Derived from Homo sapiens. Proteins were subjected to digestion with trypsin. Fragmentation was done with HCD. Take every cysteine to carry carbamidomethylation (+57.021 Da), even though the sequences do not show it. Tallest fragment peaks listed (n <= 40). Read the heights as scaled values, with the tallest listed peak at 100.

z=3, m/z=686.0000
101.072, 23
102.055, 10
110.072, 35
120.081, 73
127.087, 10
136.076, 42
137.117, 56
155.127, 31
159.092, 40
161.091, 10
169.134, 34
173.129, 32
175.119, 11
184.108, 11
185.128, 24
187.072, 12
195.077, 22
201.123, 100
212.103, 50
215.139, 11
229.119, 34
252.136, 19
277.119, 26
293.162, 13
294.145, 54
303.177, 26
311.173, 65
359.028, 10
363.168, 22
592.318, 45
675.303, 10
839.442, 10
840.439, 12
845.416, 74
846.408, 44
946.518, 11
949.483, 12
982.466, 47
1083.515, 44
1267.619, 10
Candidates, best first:
#1 NPVWYQ[Deamidated]ALTHGLNEEQR | 90%
#2 NPVWYQALTHGLNEEQR as its M+1 isotope | 5%
Modified residues: deamidation on Q6; Calculated monoisotopic mass: 2054.9810 Da; Protein match: Importin-7 (IPO7, O95373); Position in protein: 973-989; Taxon: Homo sapiens; Measured neutral mass: 2054.978 Da; Residues whose order the peaks leave open: N1-P2, W4-Q6, A7-L8, G11-L12, N13-E15
Assignments under the best match: 845.416 [y(7)] | 311.173 [b(3)] | 294.145 [b(3)-NH3] | 212.103 [b(2)] | 982.466 [y(8)] | 1083.515 [y(9)] | 136.076 [Imm-Y] | 159.092 [Imm-W] | 110.072 [Imm-H] | 303.177 [y(2)] | 185.128 [AL internal] | 101.072 [Imm-Q] | 195.077 [b(2)-NH3] | 293.162 [b(3)-H2O] | 175.119 [y(1)] | 184.108 [a(2)] | 215.139 [LT internal] | 675.303 [y(5)] | 1267.619 [y(11)] | 102.055 [Imm-E]